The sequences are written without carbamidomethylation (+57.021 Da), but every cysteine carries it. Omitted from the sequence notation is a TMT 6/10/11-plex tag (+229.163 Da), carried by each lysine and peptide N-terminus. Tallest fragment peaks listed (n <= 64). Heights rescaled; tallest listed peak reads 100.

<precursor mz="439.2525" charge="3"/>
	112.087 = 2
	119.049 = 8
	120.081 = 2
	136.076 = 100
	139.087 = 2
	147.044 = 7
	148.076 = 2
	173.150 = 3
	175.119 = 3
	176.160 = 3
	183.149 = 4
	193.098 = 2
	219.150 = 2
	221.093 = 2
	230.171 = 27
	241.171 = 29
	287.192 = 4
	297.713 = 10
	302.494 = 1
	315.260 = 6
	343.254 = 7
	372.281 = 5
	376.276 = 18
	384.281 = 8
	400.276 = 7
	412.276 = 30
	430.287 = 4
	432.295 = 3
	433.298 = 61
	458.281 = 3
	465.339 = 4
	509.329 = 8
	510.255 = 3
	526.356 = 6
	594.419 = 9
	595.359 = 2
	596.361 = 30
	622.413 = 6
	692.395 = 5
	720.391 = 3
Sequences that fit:
#1 IS[+79.9663]PIYGK 99%
Modified residues: phosphorylation on S2 | Mass error: +0.2 ppm | Share of listed intensity explained: 70% | Backbone bonds with an ion: 5 of 6 | Protein: Fanconi anemia group J protein (BRIP1, Q9BX63) | Residues: 504-510 | Taxon: Homo sapiens | Order taken from the database: P3-I4
Fragment ions: imm(Y) (136.08) | y2 (433.30) | b2-H3PO4 (412.28) | y3 (596.36) | cleaved tag (230.17) | y1 (376.28) | b3-H3PO4 (509.33) | b1 (343.25) | b4-H3PO4 (622.41) | a1 (315.26) | a4 (692.40) | b2 (510.26) | b4 (720.39) | int. YG-CO (193.10) | int. YG (221.09)

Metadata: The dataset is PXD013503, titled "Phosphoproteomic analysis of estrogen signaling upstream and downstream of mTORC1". The origin of the sample is Homo sapiens. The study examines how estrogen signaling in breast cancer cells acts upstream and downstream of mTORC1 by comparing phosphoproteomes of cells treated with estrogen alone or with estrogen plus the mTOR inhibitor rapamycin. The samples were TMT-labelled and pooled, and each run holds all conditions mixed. The sample: strain: MCF-7; material: cells; mixed conditions: estrogen; estrogen plus rapamycin. Measured on Q Exactive.